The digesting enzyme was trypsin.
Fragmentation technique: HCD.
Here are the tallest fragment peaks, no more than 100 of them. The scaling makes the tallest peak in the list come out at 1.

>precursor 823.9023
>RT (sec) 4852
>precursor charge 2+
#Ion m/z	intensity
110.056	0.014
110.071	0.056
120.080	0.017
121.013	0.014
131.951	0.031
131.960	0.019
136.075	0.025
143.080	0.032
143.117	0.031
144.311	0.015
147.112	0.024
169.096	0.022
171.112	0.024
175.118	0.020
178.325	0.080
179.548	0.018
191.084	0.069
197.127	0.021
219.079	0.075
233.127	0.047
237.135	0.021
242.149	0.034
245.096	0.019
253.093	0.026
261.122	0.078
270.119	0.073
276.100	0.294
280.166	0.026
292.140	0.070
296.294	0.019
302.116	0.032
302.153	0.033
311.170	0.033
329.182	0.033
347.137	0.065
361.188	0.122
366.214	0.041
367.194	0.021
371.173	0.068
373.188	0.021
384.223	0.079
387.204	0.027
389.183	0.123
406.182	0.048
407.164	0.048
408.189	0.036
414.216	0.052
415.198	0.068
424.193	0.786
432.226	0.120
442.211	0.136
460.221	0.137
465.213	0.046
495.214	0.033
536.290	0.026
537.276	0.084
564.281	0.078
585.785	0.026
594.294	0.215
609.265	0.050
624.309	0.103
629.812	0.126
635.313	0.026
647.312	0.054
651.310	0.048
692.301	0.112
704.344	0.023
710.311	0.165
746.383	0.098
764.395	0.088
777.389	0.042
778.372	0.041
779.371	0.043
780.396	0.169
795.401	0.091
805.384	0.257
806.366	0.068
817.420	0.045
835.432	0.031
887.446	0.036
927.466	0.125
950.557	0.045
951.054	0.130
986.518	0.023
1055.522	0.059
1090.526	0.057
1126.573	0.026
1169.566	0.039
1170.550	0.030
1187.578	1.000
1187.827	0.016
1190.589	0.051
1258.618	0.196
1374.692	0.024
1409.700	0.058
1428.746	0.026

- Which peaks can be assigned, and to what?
  - 270.119: y2 +HN
- 424.193: y4 +PG
- 537.276: y5 +I
- 624.309: y6 +S
- 780.396: y8 +GV
- 927.466: y9 +F
- 1090.526: y10 +Y
- 1187.578: y11 +P
- 594.294: y11^2
- 1258.618: y12 +A
- 629.812: y12^2
- 219.079: b2 +SM
- 276.100: b3 +G
- 389.183: b4 +L
- 460.221: b5 +A
- 253.093: y2-NH3
- 406.182: y4-H2O
- 407.164: y4-NH3
- 1169.566: y11-H2O
- 1170.550: y11-NH3
- 585.785: y11-NH3^2
- 371.173: b4-H2O
- 442.211: b5-H2O
- 191.084: a2
- 361.188: a4
- 432.226: a5
- 143.117: internal-GL-CO
- 169.096: internal-AP
- 171.112: internal-GL
- 233.127: internal-PY-CO
- 242.149: internal-GLA
- 261.122: internal-PY
- 292.140: internal-PGH
- 302.153: internal-MGL
- 373.188: internal-MGLA
- 408.189: internal-PYF
- 465.213: internal-PYFG
- 564.281: internal-PYFGV
- 651.310: internal-PYFGVS
- 110.071: imm H
- 120.080: imm F
- 136.075: imm Y

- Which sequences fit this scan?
  SMGLAPYFGVSIPGHN
Confidence: 99%

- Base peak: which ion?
  Identity of m/z 1187.578: y11 - the last 11 residues (PYFGVSIPGHN), charge 1+.

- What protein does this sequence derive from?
  Small ribosomal subunit protein bS18m (RHTO0S_01e12376g, A0A061AFW6, Rhodotorula toruloides), residues 183 to 198; number of other genes with the same peptide: 1.